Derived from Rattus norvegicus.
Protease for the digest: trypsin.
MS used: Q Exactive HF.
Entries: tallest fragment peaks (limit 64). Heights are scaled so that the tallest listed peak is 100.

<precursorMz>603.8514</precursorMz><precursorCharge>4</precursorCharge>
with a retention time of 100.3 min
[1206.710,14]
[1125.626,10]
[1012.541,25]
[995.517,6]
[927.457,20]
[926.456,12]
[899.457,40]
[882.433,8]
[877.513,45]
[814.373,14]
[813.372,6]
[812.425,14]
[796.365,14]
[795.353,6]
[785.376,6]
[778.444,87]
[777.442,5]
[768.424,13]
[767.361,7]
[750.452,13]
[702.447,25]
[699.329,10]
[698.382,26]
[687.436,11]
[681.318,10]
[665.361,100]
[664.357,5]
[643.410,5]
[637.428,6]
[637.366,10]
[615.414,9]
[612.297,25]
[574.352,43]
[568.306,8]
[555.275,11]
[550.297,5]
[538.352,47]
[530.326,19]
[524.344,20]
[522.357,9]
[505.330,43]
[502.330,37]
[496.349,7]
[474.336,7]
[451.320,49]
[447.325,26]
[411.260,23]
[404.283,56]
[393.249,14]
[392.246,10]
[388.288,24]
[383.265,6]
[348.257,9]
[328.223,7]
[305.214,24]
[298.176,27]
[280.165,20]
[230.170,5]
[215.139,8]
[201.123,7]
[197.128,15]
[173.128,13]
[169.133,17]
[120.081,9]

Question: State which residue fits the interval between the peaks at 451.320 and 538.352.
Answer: The match is serine (S): gap 87.032, residue mass 87.032.

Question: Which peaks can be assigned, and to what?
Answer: 451.320 -> y(1) +K[+304.2071], 538.352 -> y(2) +S, 698.382 -> y(3) +C[+57.0215], 812.425 -> y(4) +N, 899.457 -> y(5) +S, 1012.541 -> y(6) +L, 1125.626 -> y(7) +L, 392.246 -> b(1) +[+304.2071]-S, 505.330 -> b(2) +L, 665.361 -> b(3) +C[+57.0215], 778.444 -> b(4) +L, 877.513 -> b(5) +V, 882.433 -> y(5)-NH3, 995.517 -> y(6)-NH3, 637.366 -> a(3), 750.452 -> a(4), 169.133 -> int(VP-CO), 173.128 -> int(VT-CO), 197.128 -> int(VP), 201.123 -> int(VT), 215.139 -> int(TL), 280.165 -> int(PVT-H2O), 298.176 -> int(PVT), 328.223 -> int(TLL), 411.260 -> int(PVTL), 524.344 -> int(PVTLL), 637.428 -> int(PVTLLL), 305.214 -> whole tag

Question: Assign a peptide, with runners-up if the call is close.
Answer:
* [+304.2071]-SLC[+57.0215]LVPVTLLLSNC[+57.0215]SK[+304.2071] (99%)

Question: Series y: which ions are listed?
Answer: y1, y2, y3, y4, y5, y6 and y7.

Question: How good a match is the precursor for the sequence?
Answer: Referenced to the computed m/z of 603.8517, the error is -0.5 ppm.

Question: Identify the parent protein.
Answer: Trafficking protein particle complex subunit 8 (Trappc8, F1M9W9), residues 1333 to 1348; the same sequence is also encoded elsewhere (other genes: 1).